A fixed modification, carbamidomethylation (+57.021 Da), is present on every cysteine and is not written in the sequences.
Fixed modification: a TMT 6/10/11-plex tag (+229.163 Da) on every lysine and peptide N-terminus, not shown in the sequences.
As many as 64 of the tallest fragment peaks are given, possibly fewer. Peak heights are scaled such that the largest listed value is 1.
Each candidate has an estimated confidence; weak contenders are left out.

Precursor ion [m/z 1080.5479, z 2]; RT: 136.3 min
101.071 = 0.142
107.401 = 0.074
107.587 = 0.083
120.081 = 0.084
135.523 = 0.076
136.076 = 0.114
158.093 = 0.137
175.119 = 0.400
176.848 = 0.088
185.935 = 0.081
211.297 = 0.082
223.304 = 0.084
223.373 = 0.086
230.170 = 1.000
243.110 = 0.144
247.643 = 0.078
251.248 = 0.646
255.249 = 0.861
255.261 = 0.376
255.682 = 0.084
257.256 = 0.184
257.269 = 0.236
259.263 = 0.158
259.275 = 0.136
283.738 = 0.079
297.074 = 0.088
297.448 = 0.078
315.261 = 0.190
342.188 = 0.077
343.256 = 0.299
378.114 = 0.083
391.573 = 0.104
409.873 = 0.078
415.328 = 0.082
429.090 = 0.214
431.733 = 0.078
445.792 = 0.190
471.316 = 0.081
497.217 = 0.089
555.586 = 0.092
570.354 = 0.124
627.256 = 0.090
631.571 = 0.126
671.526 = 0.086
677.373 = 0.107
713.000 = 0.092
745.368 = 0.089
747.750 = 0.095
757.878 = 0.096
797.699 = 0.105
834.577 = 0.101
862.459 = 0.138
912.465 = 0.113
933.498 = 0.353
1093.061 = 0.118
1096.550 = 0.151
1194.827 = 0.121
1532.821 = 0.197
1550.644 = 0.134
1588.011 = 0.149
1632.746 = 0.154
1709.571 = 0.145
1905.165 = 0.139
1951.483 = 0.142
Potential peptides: {"LQGGYNAMGFSQGGQFLR": "fairly high, 90%"}
Modifications: only the fixed ones
Precursor mass error: +1.3 ppm
Bond coverage: 8 of 17
From protein: Palmitoyl-protein thioesterase 1 (A0A3Q2EBQ6)
Protein positions: 102-119
Species: Cyprinodon variegatus
Order not shown by the fragments: G4-N6, G9-Q12, G13-L17
Assignments: {"imm(Q)": 101.071, "imm(F)": 120.081, "imm(Y)": 136.076, "y1-NH3": 158.093, "y1": 175.119, "intact tag": 230.170, "internal QGG": 243.110, "a1": 315.261, "b1": 343.256, "b2": 471.316, "y6": 677.373, "b6": 862.459, "b7": 933.498, "y10": 1096.550, "y15": 1632.746}

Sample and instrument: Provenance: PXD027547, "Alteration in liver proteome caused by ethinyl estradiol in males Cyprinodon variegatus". The biological material was derived from Cyprinodon variegatus. Liver proteins extracted in urea/thiourea/CHAPS by sonication, acetone precipitated, trypsin digested, TMT10-plex labelled, pooled, high-pH reversed-phase fractionated into 8 fractions; nanoLC (EASY-nLC) ESI-MS/MS on LTQ Orbitrap Elite. The peptides result from digestion with trypsin. Acquisition instrument: LTQ Orbitrap Elite.